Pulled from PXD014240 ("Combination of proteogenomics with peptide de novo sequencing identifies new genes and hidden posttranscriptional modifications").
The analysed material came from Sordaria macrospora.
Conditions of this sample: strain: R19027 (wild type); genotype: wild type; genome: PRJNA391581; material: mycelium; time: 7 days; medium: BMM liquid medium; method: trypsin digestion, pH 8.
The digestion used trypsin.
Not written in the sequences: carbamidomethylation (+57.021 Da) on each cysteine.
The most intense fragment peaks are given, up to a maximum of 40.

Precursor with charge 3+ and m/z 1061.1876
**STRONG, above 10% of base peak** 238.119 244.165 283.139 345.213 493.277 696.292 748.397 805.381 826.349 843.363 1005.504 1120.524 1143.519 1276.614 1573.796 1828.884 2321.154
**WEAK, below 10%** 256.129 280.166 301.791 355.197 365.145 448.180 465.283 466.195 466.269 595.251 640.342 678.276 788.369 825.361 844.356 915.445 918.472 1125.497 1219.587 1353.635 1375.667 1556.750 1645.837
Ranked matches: {"NSYTFTFPNAPLPSAPTVGVDSIW(+31.99)NQTPK": 0.85}
Mods: dioxidation on W24; Error: +0.2 ppm; Explained intensity: 86%; Source protein: Serine hydrolase domain-containing protein (SMACR_03778, A0A8S8ZE55); Protein's organism: Sordaria macrospora; Neutral mass: 3180.541 Da
Assigned peaks: 244.165 = y2, 345.213 = y3, 805.381 = y6, 918.472 = y7, 1005.504 = y8, 1120.524 = y9, 1219.587 = y10, 1276.614 = y11, 1375.667 = y12, 1573.796 = y14, 1828.884 = y17, 2321.154 = y22, 365.145 = b3, 466.195 = b4, 1143.519 = b10, 1353.635 = b12, 788.369 = y6-NH3, 1556.750 = y14-NH3, 448.180 = b4-H2O, 595.251 = b5-H2O, 696.292 = b6-H2O, 843.363 = b7-H2O, 844.356 = b7-NH3, 1125.497 = b10-H2O, 238.119 = int. PSA-H2O, 256.129 = int. PSA, 283.139 = int. PNA, 355.197 = int. PTVG, 493.277 = int. PNAPL